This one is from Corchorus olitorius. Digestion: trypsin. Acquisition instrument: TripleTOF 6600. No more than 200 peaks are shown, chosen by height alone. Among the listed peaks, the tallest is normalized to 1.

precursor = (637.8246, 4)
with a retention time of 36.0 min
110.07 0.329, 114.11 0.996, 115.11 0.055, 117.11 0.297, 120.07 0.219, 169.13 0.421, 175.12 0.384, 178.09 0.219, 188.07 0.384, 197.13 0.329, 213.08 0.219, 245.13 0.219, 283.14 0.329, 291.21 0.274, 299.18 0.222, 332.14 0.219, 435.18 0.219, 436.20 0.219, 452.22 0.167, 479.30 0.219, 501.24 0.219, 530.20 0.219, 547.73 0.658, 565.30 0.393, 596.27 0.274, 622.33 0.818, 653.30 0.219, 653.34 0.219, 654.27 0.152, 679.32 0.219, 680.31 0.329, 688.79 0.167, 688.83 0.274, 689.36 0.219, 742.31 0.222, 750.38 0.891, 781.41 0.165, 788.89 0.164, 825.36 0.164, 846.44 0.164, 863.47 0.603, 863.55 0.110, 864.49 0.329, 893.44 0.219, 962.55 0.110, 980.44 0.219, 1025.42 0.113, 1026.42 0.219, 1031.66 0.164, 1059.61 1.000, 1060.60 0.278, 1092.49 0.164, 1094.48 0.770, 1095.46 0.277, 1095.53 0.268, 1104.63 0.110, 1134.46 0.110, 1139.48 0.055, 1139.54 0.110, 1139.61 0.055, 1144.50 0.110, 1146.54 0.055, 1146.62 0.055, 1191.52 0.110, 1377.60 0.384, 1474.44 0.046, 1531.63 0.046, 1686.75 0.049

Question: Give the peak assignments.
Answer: imm(H) = 110.07; tag reporter = 114.11; tag reporter = 115.11; tag reporter = 117.11; int(PNA) = 283.14; y3 = 452.22; int(DNHY) = 530.20; b8 2+ = 547.73; b4 = 565.30; b9 2+ = 596.27; y5 = 622.33; b10 2+ = 653.30; b5 = 679.32; y6 = 750.38; y7-NH3 = 846.44; y7 = 863.47; y8 = 962.55; y9 = 1059.61; b8 = 1094.48; b9 = 1191.52

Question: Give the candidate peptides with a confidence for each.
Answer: [+144.1021]-AHPDNHYDPNALPVIQGINYR
Certainty: confident, 99%

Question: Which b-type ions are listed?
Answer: b4, b5, b8, b9 and b10.

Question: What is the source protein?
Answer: Glycoside hydrolase, family 28 (COLO4_12756, A0A1R3JZV1), residues 359 to 379.

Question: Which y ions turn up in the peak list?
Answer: y3, y5, y6, y7, y8 and y9.